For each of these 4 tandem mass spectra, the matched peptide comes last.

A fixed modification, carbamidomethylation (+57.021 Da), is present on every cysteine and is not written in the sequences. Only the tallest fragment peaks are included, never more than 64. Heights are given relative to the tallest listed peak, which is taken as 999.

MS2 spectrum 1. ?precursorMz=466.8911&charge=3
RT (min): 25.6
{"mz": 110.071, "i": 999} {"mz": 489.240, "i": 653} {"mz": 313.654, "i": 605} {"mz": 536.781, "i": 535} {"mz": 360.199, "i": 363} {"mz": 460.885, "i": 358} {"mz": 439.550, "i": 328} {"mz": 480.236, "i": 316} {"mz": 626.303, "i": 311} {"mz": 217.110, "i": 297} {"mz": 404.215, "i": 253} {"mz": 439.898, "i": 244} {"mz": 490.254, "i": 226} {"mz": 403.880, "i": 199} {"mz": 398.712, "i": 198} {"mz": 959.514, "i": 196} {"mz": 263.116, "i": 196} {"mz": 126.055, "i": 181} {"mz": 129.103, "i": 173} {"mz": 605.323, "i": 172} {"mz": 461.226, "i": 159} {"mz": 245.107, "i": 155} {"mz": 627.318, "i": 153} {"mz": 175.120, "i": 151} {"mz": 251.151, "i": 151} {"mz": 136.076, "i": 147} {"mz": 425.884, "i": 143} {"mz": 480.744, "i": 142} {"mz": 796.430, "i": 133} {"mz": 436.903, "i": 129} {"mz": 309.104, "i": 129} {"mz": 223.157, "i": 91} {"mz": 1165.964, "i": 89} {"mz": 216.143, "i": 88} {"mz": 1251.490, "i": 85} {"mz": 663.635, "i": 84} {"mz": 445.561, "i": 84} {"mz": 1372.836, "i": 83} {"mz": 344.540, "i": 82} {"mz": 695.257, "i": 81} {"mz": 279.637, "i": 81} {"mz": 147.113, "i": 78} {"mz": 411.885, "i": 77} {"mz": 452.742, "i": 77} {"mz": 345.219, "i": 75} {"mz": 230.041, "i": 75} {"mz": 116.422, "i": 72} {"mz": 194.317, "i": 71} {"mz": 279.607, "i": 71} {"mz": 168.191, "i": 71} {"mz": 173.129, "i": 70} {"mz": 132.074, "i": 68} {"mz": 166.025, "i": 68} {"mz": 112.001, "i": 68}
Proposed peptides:
#1 [+42.0106]-M[+15.9949]HLYGLHEGQR 99%
Formula: C60H91N19O18S | Backbone bonds with an ion: 7 of 10 | Protein match: Tenascin-X (TNXB, P22105) | Neutral mass: 1397.651 Da
Fragment ions:
* 175.120 = y1+
* 360.199 = y3+
* 489.240 = y4+
* 626.303 = y5+
* 313.654 = y5++
* 398.712 = y7++
* 480.236 = y8++
* 536.781 = y9++
* 263.116 = b2-CH4SO+
* 309.104 = b2-H2O+
* 445.561 = parent-CH4SO+++
* 460.885 = parent-H2O+++
* 223.157 = HL-CO internal
* 251.151 = HL internal
* 110.071 = imm. H
* 136.076 = imm. Y

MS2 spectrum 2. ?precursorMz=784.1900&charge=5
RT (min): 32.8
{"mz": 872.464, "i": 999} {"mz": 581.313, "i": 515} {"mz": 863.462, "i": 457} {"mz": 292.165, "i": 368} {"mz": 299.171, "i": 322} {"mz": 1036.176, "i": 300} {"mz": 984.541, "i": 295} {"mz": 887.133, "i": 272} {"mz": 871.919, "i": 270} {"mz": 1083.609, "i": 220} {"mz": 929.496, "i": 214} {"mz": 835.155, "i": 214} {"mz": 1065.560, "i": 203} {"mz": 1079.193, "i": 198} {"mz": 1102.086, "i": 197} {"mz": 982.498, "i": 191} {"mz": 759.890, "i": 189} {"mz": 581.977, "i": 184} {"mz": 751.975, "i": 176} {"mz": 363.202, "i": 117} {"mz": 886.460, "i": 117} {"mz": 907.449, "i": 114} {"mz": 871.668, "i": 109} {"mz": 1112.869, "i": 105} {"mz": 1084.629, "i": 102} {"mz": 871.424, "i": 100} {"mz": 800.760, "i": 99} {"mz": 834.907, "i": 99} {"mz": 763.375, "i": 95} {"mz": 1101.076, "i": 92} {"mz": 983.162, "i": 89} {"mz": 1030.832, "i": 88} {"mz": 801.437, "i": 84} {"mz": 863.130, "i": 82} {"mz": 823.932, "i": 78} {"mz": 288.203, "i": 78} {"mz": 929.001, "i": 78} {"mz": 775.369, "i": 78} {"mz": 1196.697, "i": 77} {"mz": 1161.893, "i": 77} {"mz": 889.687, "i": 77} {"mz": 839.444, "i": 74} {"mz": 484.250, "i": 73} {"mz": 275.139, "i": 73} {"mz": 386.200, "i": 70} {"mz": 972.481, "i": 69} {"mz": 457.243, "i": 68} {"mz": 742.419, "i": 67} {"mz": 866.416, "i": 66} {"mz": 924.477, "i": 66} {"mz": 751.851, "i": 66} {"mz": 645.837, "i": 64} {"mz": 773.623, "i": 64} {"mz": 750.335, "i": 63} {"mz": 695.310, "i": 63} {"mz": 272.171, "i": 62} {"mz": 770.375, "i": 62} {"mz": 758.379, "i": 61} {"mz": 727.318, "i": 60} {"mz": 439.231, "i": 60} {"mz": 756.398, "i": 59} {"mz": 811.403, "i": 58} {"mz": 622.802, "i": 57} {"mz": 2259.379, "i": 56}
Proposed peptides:
#1 YKAAFTECCQAADKAACLLPKLDELRDEGKASSAK picked at isotope +1 90%
Formula: C166H271N47O56S3 | Backbone bonds with an ion: 14 of 34 | Protein match: Albumin (ALB, P02768) | Neutral mass: 3915.914 Da (M+1 peak)
Fragment ions:
* 645.837 = y12++
* 759.890 = y14++
* 823.932 = y15++
* 872.464 = y16++
* 581.977 = y16+++
* 929.001 = y17++
* 1065.560 = y19++
* 1101.076 = y20++
* 800.760 = y22+++
* 886.460 = y25+++
* 982.498 = y27+++
* 292.165 = b2+
* 363.202 = b3+
* 581.313 = b5+
* 811.403 = b7+
* 863.462 = y16-H2O++
* 275.139 = b2-NH3+
* 386.200 = AADK internal
* 929.496 = y17++ isotope

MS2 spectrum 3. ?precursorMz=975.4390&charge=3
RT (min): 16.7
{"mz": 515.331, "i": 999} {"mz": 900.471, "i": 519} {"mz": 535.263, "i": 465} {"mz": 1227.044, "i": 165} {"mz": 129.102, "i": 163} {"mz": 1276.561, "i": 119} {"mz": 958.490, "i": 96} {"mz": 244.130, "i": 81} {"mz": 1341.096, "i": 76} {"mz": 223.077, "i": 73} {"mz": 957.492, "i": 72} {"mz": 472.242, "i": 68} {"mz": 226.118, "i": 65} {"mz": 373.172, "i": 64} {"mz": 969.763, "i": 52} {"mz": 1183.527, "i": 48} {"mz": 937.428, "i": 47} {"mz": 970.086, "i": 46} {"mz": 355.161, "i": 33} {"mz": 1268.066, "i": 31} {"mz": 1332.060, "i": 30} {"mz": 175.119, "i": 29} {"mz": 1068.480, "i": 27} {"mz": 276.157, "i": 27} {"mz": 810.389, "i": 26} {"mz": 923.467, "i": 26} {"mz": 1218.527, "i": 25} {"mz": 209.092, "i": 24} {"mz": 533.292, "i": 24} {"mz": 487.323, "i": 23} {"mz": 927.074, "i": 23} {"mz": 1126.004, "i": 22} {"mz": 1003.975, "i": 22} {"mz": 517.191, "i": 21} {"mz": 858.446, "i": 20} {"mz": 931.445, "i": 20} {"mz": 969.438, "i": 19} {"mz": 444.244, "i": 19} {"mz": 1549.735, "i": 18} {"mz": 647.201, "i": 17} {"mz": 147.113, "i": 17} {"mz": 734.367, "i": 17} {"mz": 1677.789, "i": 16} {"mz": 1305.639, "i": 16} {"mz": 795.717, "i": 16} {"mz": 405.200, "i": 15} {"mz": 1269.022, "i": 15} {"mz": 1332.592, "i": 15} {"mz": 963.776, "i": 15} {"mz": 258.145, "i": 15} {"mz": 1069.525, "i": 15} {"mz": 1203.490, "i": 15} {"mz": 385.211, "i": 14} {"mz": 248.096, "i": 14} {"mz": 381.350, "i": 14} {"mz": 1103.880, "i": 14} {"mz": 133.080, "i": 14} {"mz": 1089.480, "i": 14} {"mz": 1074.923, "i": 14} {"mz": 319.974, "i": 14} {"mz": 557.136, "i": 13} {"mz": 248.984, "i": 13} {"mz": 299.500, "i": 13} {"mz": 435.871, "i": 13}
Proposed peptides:
#1 DKEVSDDEAEEKEDKEEEKEKEEK 99%
Formula: C118H190N30O56 | Backbone bonds with an ion: 14 of 23 | Protein match: Heat shock protein HSP 90-alpha (HSP90AA1, P07900) | Neutral mass: 2923.295 Da
Fragment ions:
* 147.113 = y1+
* 276.157 = y2+
* 405.200 = y3+
* 533.292 = y4+
* 1305.639 = y10+
* 1549.735 = y12+
* 1677.789 = y13+
* 1003.975 = y16++
* 1068.480 = y17++
* 1126.004 = y18++
* 1183.527 = y19++
* 1227.044 = y20++
* 1276.561 = y21++
* 1341.096 = y22++
* 244.130 = b2+
* 373.172 = b3+
* 472.242 = b4+
* 129.102 = y1-H2O+
* 258.145 = y2-H2O+
* 1218.527 = y20-NH3++
* 1268.066 = y21-NH3++
* 1332.592 = y22-NH3++
* 226.118 = b2-H2O+
* 355.161 = b3-H2O+
* 444.244 = a4+
* 969.438 = parent-H2O+++
* 969.763 = parent-NH3+++

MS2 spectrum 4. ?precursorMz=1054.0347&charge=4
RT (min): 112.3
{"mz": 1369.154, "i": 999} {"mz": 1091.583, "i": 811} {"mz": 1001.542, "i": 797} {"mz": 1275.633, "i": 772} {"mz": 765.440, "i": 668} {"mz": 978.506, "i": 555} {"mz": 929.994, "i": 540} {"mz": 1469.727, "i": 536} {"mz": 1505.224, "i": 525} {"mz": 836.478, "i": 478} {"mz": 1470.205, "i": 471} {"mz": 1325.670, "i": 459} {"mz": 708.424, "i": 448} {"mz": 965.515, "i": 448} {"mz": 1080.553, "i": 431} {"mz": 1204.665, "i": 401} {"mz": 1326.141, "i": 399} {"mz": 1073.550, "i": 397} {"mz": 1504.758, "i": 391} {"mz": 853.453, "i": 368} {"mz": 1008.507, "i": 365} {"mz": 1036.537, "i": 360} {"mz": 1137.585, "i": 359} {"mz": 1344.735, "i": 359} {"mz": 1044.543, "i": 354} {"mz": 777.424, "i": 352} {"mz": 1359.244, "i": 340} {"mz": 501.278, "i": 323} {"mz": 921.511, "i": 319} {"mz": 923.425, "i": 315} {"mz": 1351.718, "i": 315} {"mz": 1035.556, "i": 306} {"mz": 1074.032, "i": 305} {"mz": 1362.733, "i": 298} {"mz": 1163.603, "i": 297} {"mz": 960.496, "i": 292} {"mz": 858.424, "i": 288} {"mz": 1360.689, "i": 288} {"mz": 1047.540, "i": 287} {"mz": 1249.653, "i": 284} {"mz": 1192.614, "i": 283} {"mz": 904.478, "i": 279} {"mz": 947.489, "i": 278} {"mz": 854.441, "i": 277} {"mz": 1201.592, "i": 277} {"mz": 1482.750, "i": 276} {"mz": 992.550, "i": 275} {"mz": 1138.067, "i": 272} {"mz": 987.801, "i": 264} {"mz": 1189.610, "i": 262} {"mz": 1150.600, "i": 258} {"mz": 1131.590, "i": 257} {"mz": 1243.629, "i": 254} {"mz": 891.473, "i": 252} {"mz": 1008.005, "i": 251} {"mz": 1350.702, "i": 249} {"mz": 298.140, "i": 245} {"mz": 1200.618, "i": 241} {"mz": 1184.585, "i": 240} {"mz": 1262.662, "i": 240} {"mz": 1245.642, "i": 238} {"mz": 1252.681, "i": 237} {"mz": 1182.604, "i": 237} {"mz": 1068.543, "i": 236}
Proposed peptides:
#1 KYSVWIGGSILASLSTFQQMWISKQEYDEAGPSIVHR picked at isotope +1 90%
Formula: C192H291N49O56S | Backbone bonds with an ion: 19 of 36 | Neutral mass: 4212.110 Da (M+1 peak)
Fragment ions:
* 708.424 = y6+
* 765.440 = y7+
* 836.478 = y8+
* 965.515 = y9+
* 1080.553 = y10+
* 1243.629 = y11+
* 858.424 = y15++
* 1008.005 = y17++
* 1201.592 = y20++
* 1369.154 = y23++
* 1504.758 = y26++
* 1245.642 = y33+++
* 777.424 = b6+
* 891.473 = b8+
* 978.506 = b9+
* 1091.583 = b10+
* 1204.665 = b11+
* 1362.733 = b13+
* 1192.614 = b21++
* 947.489 = b25+++
* 960.496 = b9-H2O+
* 1344.735 = b13-H2O+
* 1008.507 = y17++ isotope

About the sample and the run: The sample is from Homo sapiens. Digestion was done with trypsin. The spectra were recorded with HCD fragmentation.